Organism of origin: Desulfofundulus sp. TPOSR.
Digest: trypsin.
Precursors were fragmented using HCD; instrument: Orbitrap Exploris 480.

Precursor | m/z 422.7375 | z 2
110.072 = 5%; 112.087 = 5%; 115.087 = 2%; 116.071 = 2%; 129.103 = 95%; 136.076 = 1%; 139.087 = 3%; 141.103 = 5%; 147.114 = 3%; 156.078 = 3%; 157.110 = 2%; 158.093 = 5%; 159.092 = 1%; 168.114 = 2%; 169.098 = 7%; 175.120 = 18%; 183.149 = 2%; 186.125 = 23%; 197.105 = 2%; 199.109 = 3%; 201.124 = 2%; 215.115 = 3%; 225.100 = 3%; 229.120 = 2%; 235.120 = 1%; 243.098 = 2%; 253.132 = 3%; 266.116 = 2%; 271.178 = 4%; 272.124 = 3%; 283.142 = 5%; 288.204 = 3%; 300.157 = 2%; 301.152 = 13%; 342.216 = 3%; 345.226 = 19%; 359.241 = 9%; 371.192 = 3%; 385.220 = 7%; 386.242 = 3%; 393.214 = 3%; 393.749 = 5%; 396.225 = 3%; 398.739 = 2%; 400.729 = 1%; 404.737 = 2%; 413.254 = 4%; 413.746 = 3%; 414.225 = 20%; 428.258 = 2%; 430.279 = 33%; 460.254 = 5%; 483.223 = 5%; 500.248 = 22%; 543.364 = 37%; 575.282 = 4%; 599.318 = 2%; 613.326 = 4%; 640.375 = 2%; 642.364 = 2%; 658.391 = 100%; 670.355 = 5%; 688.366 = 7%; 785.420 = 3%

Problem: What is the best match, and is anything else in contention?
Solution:
1) RIDDLGR (0.99)

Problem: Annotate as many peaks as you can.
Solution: y1 (175.12); y3 (345.23); y4 (460.25); y5 (575.28); y6 (688.37); b3 (385.22); b4 (500.25); b6 (670.36); y1-H2O (157.11); y1-NH3 (158.09); y2-NH3 (215.12); b4-NH3 (483.22); a6 (642.36); p-NH3 2+ (414.23); imm R-NH3 (112.09)

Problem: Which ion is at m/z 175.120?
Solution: The signal at m/z 175.120 corresponds to y1, namely the last residue (R), charge 1+.